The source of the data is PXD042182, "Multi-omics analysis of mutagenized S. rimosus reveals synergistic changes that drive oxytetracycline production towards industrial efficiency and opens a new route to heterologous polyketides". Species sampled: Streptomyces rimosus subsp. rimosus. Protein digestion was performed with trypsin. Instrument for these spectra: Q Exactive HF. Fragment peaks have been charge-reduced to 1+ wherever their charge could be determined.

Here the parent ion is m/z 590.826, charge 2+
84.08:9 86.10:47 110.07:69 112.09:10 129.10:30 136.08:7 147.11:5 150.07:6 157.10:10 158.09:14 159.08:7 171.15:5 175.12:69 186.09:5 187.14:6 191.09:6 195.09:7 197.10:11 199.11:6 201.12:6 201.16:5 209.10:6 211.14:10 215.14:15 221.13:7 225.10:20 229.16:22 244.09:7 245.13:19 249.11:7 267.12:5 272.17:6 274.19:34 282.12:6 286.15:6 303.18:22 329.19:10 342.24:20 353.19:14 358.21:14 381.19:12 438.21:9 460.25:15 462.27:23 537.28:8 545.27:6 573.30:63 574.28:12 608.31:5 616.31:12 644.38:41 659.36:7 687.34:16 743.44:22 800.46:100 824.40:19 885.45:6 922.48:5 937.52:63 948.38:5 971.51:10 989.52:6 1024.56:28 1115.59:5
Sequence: GVSHGVAIGEVR (prob. 99%)
Modified residues: none
Chemical formula: C50H85N17O16
Theoretical neutral mass: 1179.6360 Da
Share of listed intensity explained: 59%
Bond coverage: 9 of 11
Protein match: Phosphoenolpyruvate-protein phosphotransferase (ptsI, A0ABY3ZB37)
Protein positions: 9-20
Organism: Streptomyces rimosus
Precursor neutral mass: 1179.637 Da
Specificity: one end was not made by the enzyme
Explained peaks: 86.10 is imm L/I, 110.07 is imm H, 112.09 is imm R-17, 129.10 is a2, 157.10 is b2, 158.09 is y1-17, 175.12 is y1, 195.09 is internal HG, 197.10 is internal SH-28, 225.10 is internal SH, 274.19 is y2, 282.12 is internal SHG, 353.19 is a4, 381.19 is b4, 438.21 is b5, 460.25 is y4, 537.28 is b6, 608.31 is b7, 644.38 is y6, 743.44 is y7, 800.46 is y8, 937.52 is y9, 1024.56 is y10